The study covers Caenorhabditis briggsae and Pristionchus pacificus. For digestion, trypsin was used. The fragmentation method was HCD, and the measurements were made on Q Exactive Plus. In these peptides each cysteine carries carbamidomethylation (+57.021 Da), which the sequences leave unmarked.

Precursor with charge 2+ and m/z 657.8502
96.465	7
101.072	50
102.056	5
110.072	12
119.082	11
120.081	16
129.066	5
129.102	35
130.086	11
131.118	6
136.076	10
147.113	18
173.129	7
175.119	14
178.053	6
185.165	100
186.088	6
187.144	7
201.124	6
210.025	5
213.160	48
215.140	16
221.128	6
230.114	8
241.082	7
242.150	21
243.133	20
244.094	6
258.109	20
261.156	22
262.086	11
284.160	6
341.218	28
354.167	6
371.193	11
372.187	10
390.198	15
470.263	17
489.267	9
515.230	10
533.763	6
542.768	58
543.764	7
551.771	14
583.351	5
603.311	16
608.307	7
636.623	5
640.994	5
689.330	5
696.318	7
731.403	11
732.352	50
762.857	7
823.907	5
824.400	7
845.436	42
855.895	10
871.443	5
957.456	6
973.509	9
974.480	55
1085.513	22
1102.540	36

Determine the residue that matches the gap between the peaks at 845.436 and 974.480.
The gap equals 129.044 and corresponds to glutamate (E), which has a residue mass of 129.043.

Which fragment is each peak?
147.113: y1, 261.156: y2, 390.198: y3, 489.267: y4, 603.311: y5, 732.352: y6, 845.436: y7, 974.480: y8, 1102.540: y9, 551.771: y9++, 213.160: b2, 341.218: b3, 470.263: b4, 583.351: b5, 129.102: y1-H2O, 130.086: y1-NH3, 372.187: y3-H2O, 957.456: y8-NH3, 1085.513: y9-NH3, 542.768: y9-H2O++, 185.165: a2, 215.140: internal EI-CO, 230.114: internal QE-CO, 242.150: internal LQ, 243.133: internal EI, 244.094: internal EN, 258.109: internal QE, 371.193: internal LQE, 101.072: immonium Q, 102.056: immonium E

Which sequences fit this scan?
VLQEIENVENK
Estimated confidence: firm, 99%
Close rivals: nothing close

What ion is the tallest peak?
m/z 185.165 = a2; the first 2 residues (VL), charge 1+, minus CO.

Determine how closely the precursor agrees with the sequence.
Compared with the calculated m/z (657.8486), the error amounts to +2.4 ppm.

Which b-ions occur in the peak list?
b2, b3, b4 and b5.